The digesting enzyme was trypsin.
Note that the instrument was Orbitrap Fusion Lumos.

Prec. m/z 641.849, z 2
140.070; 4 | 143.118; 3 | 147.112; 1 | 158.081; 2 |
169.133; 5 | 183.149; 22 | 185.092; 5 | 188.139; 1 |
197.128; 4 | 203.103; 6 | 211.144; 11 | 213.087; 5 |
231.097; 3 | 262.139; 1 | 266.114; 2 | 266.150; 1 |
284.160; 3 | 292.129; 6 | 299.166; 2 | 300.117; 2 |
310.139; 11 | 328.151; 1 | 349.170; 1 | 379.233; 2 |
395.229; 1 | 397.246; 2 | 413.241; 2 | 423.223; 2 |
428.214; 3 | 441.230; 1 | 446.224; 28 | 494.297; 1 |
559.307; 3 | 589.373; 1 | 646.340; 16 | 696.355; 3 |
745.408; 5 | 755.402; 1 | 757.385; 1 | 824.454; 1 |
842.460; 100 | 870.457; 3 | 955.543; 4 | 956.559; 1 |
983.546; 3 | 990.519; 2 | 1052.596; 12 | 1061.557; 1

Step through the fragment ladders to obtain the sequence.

The precursor has m/z 641.849 and charge 2+, which gives a neutral mass of 1281.683 Da.

y series, C-terminal residue first, counted from water plus a proton (19.018):
y1 147.112: +128.094 = K
y2 262.139: +115.027 = D
y3 349.170: +87.031 = S
y4 446.224: +97.054 = P
y5 559.307: +113.083 = L/I
y6 646.340: +87.033 = S
y7 745.408: +99.068 = V
y8 842.460: +97.052 = P
y9 955.543: +113.083 = L/I
y10 1052.596: +97.053 = P
From the last y ion to the intact peptide (MH+): 230.09 = a gap consistent with E + T, or M + V

Reading from the N-terminal end, the b series starts at a proton (1.007):
b2 231.097: +230.090 = a gap consistent with E + T, or M + V
b3 328.151: +97.054 = P
b4 441.230: +113.079 = L/I

So far the sequence reads [230.090]PLPVSLPSDK, with masses in place of the unread parts. Each L may be isoleucine.

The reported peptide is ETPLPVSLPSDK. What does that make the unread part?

230.090 = ET (calculated 230.090)
The whole peptide comes to 1281.682 Da, against 1281.683 measured.

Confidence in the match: 99%
Annotated peaks: 842.460 = y8; 446.224 = y4; 183.149 = int. PL-CO; 646.340 = y6; 1052.596 = y10; 310.139 = b3-H2O; 211.144 = int. PL; 203.103 = a2; 169.133 = int. PV-CO; 745.408 = y7; 213.087 = b2-H2O; 185.092 = int. PS; 955.543 = y9; 197.128 = int. PV; 559.307 = y5; 284.160 = int. PVS; 231.097 = b2; 428.214 = y4-H2O; 423.223 = b4-H2O; 397.246 = int. LPVS; 300.117 = int. PSD; 413.241 = a4; 494.297 = int. PLPVS; 266.150 = int. PVS-H2O; 824.454 = y8-H2O; 328.151 = b3; 349.170 = y3; 262.139 = y2; 441.230 = b4; 147.112 = y1